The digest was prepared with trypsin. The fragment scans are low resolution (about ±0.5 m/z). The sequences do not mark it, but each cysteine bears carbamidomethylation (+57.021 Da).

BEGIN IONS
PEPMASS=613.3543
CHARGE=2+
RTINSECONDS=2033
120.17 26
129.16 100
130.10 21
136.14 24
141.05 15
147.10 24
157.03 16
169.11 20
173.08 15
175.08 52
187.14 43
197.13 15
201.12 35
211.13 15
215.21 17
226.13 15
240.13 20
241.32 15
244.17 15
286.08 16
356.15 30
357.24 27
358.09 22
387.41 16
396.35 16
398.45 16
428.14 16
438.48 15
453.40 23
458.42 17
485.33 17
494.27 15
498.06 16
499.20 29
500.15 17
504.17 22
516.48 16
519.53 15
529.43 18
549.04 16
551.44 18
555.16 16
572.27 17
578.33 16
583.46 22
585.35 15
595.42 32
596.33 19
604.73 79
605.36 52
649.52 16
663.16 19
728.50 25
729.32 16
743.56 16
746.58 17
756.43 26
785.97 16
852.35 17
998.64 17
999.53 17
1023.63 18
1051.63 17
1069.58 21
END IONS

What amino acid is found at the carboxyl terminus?
That is arginine (R).

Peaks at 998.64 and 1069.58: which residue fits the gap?
Observed 70.94, residue mass 71.04, matched to alanine (A).

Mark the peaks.
175.08 y_1 +R, 583.46 y_5, 998.64 y_9, 1069.58 y_10 +A, 529.43 b_5, 756.43 b_7 +NI, 1051.63 b_10 +PVV, 157.03 y_1-H2O, 356.15 y_3-NH3, 211.13 b_2-NH3, 129.16 a_1, 604.73 p-H2O^2

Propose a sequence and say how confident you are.
RAATENIPVVR
Match probability: 0.99
Competing matches: none